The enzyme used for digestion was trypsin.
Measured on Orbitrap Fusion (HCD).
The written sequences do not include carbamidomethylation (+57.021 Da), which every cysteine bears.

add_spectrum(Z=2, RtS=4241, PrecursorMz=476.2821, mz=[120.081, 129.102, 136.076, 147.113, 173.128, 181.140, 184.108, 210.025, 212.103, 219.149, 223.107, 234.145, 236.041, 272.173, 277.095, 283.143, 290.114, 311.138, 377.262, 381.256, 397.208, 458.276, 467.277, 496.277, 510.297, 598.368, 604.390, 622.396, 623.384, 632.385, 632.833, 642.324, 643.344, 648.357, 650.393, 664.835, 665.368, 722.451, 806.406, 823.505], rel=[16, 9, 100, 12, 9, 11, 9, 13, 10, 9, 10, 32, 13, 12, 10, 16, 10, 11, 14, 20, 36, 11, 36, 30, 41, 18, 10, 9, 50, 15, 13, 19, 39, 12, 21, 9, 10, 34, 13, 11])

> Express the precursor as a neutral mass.
From (m/z − 1.00728) × 2 we get 950.550 Da.

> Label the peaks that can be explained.
y(1) = 181.140, y(3) = 381.256, y(4) = 510.297, y(5) = 623.384, y(6) = 722.451, y(7) = 823.505, b(2)-H2O = 212.103, precursor-H2O++ = 467.277

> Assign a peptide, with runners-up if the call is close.
QTVLESIR(+6.02)
Reliability: almost certain